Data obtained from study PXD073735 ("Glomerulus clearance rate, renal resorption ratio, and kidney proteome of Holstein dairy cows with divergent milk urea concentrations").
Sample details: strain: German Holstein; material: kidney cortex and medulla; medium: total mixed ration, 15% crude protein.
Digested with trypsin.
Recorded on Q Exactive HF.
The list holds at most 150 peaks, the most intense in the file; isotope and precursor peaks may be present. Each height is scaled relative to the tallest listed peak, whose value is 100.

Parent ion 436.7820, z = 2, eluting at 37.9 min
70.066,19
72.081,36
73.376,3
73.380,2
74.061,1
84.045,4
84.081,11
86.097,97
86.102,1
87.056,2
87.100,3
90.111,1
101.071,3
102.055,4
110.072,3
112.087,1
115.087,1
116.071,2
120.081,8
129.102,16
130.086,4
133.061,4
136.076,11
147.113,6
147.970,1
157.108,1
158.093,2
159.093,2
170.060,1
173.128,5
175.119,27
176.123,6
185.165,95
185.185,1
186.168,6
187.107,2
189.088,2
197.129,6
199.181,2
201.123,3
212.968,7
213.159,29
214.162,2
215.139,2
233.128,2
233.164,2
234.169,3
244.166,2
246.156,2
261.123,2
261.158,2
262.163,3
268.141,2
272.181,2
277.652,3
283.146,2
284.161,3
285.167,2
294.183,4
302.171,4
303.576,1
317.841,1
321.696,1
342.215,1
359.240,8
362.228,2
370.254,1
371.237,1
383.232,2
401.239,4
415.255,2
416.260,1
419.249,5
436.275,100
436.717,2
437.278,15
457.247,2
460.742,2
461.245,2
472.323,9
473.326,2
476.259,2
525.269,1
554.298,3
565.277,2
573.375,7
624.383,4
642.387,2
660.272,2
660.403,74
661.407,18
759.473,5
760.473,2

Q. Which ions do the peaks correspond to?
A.
mz,ion
72.081,imm(V)
74.061,imm(T)
86.097,imm(L/I)
87.100,imm(L/I) isotope
112.087,imm(R-NH3)
157.108,y1-H2O
158.093,y1-NH3
175.119,y1
176.123,y1 isotope
185.165,a2
186.168,a2 isotope
187.107,internal VS
189.088,internal ST
197.129,internal TL-H2O
213.159,b2
214.162,b2 isotope
215.139,internal TL
246.156,y2
284.161,internal STL-H2O
302.171,internal STL
321.696,y6-H2O++
342.215,y3-NH3
359.240,y3
371.237,y7-H2O++
383.232,b4-H2O
401.239,b4
415.255,internal STLI
472.323,y4
473.326,y4 isotope
573.375,y5
642.387,y6-H2O
660.403,y6
661.407,y6 isotope
759.473,y7
760.473,y7 isotope

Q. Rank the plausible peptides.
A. LVSTLIAR
Conf.: 99%
Other contenders: none close

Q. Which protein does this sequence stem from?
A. Importin 9 (IPO9, G5E567), residues 765 to 772.

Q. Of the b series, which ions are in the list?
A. b2 and b4.

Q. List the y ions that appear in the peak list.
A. y1, y2, y3, y4, y5, y6 and y7.